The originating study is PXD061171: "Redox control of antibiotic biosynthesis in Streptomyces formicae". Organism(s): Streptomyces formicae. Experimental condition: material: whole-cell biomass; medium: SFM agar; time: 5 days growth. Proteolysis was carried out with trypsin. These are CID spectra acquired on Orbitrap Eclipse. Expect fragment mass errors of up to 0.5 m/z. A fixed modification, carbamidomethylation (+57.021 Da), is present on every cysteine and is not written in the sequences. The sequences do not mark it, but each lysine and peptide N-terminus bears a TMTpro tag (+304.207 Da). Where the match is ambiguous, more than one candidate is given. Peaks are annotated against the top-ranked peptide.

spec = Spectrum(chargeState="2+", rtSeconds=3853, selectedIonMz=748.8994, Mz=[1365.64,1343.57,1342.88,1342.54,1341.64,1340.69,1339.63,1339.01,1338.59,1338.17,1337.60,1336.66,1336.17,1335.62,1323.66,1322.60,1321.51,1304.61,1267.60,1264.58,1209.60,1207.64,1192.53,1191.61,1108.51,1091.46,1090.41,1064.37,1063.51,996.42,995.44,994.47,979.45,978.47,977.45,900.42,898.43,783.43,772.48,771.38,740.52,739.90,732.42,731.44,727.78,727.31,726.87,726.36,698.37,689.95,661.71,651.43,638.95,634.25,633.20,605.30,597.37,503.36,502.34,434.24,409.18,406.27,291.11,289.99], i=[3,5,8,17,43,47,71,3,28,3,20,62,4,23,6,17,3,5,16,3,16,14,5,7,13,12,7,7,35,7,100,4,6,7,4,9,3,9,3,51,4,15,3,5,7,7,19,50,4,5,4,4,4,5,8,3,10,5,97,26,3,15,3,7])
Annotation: 502.34 y4 | 771.38 y7 +GPD | 900.42 y8 +E | 1063.51 y9 +Y | 434.24 b1 +E | 597.37 b2 +Y | 726.36 b3 +E | 783.43 b4 +G | 995.44 b6 +PD | 1108.51 b7 +L | 1209.60 b8 +T | 1322.60 b9 +L | 977.45 b6-H2O | 978.47 b6-NH3 | 1091.46 b7-NH3 | 1191.61 b8-H2O | 1304.61 b9-H2O | 406.27 a1 | 698.37 a3 | 739.90 prec-H2O^2 | 503.36 y4 M+1 | 772.48 y7 M+1 | 996.42 b6 M+1 | 1064.37 y9 M+1 | 1192.53 b8-H2O M+1 | 1323.66 b9 M+1
Putative peptide: EYEGPDLTLR
Reliability: 99%
Molecular formula: C60[13C]7H106N14[15N]2O22
Theoretical neutral mass: 1495.7843 Da
Bonds covered: 8 of 9
Protein match: Aminodeoxyfutalosine synthase (mqnE, A0A291QDU6)
Species: Streptomyces formicae
Precursor neutral mass: 1495.784 Da
Order not shown by the fragments: P5-D6